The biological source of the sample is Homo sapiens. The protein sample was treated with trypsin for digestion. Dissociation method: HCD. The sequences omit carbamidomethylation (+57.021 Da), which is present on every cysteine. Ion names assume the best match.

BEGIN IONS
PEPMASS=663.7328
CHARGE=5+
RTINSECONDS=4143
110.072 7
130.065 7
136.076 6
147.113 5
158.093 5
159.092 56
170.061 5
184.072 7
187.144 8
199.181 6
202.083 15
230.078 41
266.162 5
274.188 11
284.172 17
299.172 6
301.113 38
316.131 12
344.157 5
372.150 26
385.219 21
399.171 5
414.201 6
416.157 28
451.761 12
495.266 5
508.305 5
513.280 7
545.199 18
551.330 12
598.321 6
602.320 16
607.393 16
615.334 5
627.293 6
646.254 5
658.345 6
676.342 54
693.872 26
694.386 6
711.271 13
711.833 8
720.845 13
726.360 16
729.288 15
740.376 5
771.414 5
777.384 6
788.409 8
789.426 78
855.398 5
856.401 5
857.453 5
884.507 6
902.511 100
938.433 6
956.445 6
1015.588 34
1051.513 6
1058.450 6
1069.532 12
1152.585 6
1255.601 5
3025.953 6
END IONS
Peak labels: imm. H (110.072); imm. Y (136.076); y1+ (147.113); imm. W (159.092); a2+ (202.083); b2+ (230.078); y2-H2O+ (266.162); y2+ (284.172); int(NAI) (299.172); int(ADN) (301.113); int(WE) (316.131); int(ADNA) (372.150); y3+ (385.219); int(LADN) (414.201); b3+ (416.157); y7++ (451.761); y4-H2O+ (495.266); y8++ (508.305); y4+ (513.280); b4+ (545.199); b5+ (646.254); y5+ (676.342); y12++ (693.872); b6-H2O+ (729.288); y6-H2O+ (771.414); y6+ (789.426); y7-H2O+ (884.507); y7+ (902.511); b16-NH3++ (956.445); y8+ (1015.588)
Candidates, best first:
  NDWETTIENFHVVETLADNAIIIYQTHK: very strong, 99%
Monoisotopic mass: 3313.6255 Da
Mass error: +0.6 ppm
Explained intensity: 72%
Cleavages seen: 13 of 27
Observed mass: 3313.628 Da